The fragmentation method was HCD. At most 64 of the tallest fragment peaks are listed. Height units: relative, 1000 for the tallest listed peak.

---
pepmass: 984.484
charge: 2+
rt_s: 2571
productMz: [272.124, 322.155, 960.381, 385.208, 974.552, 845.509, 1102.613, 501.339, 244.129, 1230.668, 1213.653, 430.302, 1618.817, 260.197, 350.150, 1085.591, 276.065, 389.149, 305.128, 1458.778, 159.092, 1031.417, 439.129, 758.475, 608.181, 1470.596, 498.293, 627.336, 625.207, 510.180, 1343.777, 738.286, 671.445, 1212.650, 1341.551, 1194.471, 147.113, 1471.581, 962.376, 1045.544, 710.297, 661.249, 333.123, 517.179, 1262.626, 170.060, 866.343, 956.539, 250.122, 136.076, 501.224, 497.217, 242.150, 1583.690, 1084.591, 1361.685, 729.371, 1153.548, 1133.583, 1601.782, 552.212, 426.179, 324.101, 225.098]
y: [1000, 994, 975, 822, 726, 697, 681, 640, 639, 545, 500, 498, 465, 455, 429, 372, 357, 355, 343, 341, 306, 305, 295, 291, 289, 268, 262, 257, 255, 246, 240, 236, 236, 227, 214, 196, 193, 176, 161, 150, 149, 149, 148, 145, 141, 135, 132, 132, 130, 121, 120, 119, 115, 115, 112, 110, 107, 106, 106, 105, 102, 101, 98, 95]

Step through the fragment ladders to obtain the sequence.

Precursor record: m/z 984.484 | charge 2+ | neutral mass 1966.953 Da.

y series, C-terminal end first, starting from the mass of water plus a proton (19.018):
y1 147.113: +128.095 = K
y2 260.197: +113.084 = L/I
y4 430.302: +170.105 = perhaps A + V, or G + L/I (order unknown)
y5 501.339: +71.037 = A
y7 671.445: +170.106 = perhaps A + V, or G + L/I (order unknown)
y8 758.475: +87.030 = S
y9 845.509: +87.034 = S
y10 974.552: +129.043 = E
y11 1102.613: +128.061 = Q
y12 1230.668: +128.055 = Q
y14 1458.778: +228.110 = perhaps D + L/I, or E + V, or M + P (order unknown)
y15 1618.817: +160.039 = C(+57.02)
Remaining mass between the last y ion and MH+: 349.14 = perhaps W + Y (order unknown)

b ladder (N-terminus first), start = proton (1.007):
b2 350.150: +349.143 = perhaps W + Y (order unknown)
b3 510.180: +160.030 = C(+57.02)
b4 625.207: +115.027 = D
b5 738.286: +113.079 = L/I
b6 866.343: +128.057 = Q

Together the steps give <gap 349.143>C[Carbamidomethyl]DLQQESS<gap 170.106>A<gap 170.105>LK, with each open stretch written as its mass. L = Leu or Ile.

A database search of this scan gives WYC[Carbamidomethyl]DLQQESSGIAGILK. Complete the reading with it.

WY weighs 349.143, for the gap of 349.143.
GI weighs 170.106, for the gap of 170.106.
GI weighs 170.106, for the gap of 170.105.
The peptide's calculated mass is 1966.946 Da.

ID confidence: 0.99
Peaks accounted for: 147.113 y1, 260.197 y2, 430.302 y4, 501.339 y5, 671.445 y7, 758.475 y8, 845.509 y9, 974.552 y10, 1102.613 y11, 1230.668 y12, 1458.778 y14, 1618.817 y15, 350.150 b2, 510.180 b3, 625.207 b4, 738.286 b5, 866.343 b6, 956.539 y10-H2O, 1084.591 y11-H2O, 1085.591 y11-NH3, 1212.650 y12-H2O, 1601.782 y15-NH3, 322.155 a2, 710.297 a5, 242.150 LQ internal, 276.065 C[Carbamidomethyl]D internal, 324.101 YC[Carbamidomethyl] internal, 389.149 C[Carbamidomethyl]DL internal, 439.129 YC[Carbamidomethyl]D internal, 552.212 YC[Carbamidomethyl]DL internal, 136.076 imm(Y), 159.092 imm(W)